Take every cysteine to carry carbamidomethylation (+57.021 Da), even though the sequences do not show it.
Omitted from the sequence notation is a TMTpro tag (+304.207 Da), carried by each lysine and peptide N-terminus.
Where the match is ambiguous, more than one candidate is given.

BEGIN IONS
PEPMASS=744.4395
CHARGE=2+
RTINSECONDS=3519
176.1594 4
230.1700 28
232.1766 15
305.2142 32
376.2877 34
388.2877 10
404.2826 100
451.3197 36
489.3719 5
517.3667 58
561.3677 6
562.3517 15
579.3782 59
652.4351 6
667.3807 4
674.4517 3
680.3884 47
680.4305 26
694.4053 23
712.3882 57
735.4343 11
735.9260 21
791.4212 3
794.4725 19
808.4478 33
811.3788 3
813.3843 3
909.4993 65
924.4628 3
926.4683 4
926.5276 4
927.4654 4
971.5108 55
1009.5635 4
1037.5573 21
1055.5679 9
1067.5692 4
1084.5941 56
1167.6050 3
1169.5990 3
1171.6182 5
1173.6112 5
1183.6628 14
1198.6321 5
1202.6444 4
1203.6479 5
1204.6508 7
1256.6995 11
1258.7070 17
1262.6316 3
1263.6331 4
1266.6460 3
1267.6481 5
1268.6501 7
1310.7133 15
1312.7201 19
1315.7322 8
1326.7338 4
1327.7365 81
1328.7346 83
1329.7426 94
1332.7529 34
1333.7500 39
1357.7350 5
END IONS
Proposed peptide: VFQETQK, 70%; else something else, 30%
Measured neutral mass: 1486.864 Da
Identified fragments: 404.2826 -> b1, 909.4993 -> b5, 579.3782 -> y2, 1084.5941 -> y6, 451.3197 -> y1, 376.2877 -> a1, 808.4478 -> b4, 305.2142 -> whole tag, 680.4305 -> y3, 735.9260 -> prec-NH3++, 1037.5573 -> b6, 562.3517 -> y2-NH3, 735.4343 -> prec-H2O++, 561.3677 -> y2-H2O, 1009.5635 -> a6, 1067.5692 -> y6-NH3, 791.4212 -> b4-NH3

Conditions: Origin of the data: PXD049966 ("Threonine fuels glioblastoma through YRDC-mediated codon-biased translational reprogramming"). The material is from Homo sapiens. The study asks how threonine and the tRNA t6A-modifying enzyme YRDC support elevated translation in glioblastoma stem cells. Proteomes of patient-derived glioblastoma stem cells grown in control or threonine-altered medium were compared using multiplexed TMTpro labelling. Experimental condition: strain: GSC456; material: glioblastoma stem cells; health: glioblastoma; fraction: 04. Digestion enzyme: trypsin. Spectra from Orbitrap Fusion Lumos, fragmentation method HCD.